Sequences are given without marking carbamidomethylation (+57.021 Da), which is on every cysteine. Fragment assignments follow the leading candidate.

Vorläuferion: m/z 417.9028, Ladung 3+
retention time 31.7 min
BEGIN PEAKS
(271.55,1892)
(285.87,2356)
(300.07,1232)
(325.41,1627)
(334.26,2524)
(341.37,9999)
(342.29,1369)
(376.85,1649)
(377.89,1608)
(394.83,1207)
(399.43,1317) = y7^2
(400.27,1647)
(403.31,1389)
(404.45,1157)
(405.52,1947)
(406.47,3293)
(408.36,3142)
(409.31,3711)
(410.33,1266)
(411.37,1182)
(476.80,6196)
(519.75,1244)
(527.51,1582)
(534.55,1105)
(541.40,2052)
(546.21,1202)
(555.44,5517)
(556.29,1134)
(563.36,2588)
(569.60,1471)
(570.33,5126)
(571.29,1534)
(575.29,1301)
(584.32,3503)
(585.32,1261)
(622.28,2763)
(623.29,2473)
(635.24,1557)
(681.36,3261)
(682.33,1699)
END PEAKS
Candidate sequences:
* LDLLDLAPEPR 90%
Cleavages seen: 1 of 10; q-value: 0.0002; Protein match: Beta-1,4 N-acetylgalactosaminyltransferase 1 (B4galnt1, Q09200); Protein's organism: Mus musculus; Order not fixed by the main ion series: L1-L4, D5-R11

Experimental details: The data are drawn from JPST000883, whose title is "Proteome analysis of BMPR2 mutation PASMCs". Sampled organism(s): Mus musculus. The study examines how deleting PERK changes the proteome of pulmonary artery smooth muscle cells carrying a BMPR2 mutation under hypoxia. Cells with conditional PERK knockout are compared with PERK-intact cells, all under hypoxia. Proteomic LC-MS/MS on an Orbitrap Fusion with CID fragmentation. Sample details: material: pulmonary artery smooth muscle cells; treatment: hypoxia. The protein sample was treated with trypsin for digestion. Instrument of acquisition: Orbitrap Fusion ETD. Fragment tolerance: 0.5 m/z.